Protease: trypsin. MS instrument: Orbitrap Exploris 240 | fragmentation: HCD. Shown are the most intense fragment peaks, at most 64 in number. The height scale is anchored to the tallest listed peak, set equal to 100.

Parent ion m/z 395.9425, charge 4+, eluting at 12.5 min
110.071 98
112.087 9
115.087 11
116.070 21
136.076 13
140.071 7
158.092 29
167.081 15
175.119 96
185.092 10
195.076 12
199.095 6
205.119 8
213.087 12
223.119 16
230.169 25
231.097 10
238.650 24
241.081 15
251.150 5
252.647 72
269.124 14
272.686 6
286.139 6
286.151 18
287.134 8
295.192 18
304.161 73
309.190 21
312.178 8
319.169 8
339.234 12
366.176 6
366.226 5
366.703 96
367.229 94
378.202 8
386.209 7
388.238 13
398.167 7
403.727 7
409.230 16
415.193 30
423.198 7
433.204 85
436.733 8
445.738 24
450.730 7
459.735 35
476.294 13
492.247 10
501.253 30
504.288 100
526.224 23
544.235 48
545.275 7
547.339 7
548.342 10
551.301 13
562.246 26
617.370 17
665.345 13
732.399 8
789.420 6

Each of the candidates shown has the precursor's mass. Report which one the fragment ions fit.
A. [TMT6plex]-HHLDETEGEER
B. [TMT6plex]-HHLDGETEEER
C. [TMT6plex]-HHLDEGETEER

Option: B; peptide: [TMT6plex]-HHLDGETEEER.

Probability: 0.99
Peak assignments: y1 = 175.119, y2 = 304.161, y3 = 433.204, y4 = 562.246, b1 = 367.229, b2 = 504.288, b2^2+ = 252.647, b3 = 617.370, b3^2+ = 309.190, b4 = 732.399, b4^2+ = 366.703, b5 = 789.420, b6^2+ = 459.735, y1-NH3 = 158.092, y2-H2O = 286.151, y2-NH3 = 287.134, y3-H2O = 415.193, y4-H2O = 544.235, b5-H2O^2+ = 386.209, b6-H2O^2+ = 450.730, b7-H2O^2+ = 501.253, a1 = 339.234, a2 = 476.294, internal ET-H2O = 213.087, internal ET = 231.097, internal HL = 251.150, internal LDG = 286.139, internal HLD = 366.176, internal HLDG = 423.198, imm H = 110.071, imm R-NH3 = 112.087, tag ion = 230.169